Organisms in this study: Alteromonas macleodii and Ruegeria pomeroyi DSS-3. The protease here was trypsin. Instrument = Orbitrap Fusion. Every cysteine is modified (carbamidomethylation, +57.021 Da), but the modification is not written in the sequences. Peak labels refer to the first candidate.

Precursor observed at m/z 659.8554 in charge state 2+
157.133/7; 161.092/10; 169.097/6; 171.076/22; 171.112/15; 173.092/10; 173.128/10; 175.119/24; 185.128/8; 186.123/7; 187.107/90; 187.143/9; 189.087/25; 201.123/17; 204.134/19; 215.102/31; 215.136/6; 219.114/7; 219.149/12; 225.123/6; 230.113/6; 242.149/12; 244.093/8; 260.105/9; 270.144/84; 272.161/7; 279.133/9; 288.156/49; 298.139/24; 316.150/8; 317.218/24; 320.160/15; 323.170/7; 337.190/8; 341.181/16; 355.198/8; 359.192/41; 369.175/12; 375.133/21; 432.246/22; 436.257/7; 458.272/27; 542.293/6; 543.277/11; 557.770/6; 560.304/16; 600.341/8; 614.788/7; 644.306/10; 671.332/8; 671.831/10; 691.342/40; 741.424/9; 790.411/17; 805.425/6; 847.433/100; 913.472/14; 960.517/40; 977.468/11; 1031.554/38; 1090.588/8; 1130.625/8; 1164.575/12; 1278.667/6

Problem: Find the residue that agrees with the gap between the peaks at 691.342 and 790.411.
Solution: Taking the difference yields 99.069, in agreement with valine (V), residue mass 99.068.

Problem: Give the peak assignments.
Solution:
157.133 internal AL-CO
161.092 a2
171.076 b2-H2O
171.112 internal VA
173.128 internal TV-CO
185.128 internal AL
186.123 y2-H2O
187.107 y2-NH3
189.087 b2
201.123 internal TV
204.134 y2
242.149 internal ALG
244.093 internal QD
260.105 internal MQ
270.144 b3-H2O
272.161 internal TVA
288.156 b3
317.218 y3
341.181 b4-H2O
359.192 b4
375.133 internal MQD
432.246 y4
542.293 y5-H2O
543.277 y5-NH3
560.304 y5
691.342 y6
790.411 y7
847.433 y8
960.517 y9
1031.554 y10
1130.625 y11

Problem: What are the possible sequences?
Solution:
1) STVALGVMQDLGK: almost certain

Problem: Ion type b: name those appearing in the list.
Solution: b2, b3 and b4.

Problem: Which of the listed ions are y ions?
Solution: y2, y3, y4, y5, y6, y7, y8, y9, y10 and y11.

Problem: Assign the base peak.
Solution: m/z 847.433 is due to y8, that is, the last 8 residues (GVMQDLGK), charge 1+.

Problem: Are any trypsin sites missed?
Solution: Zero missed sites.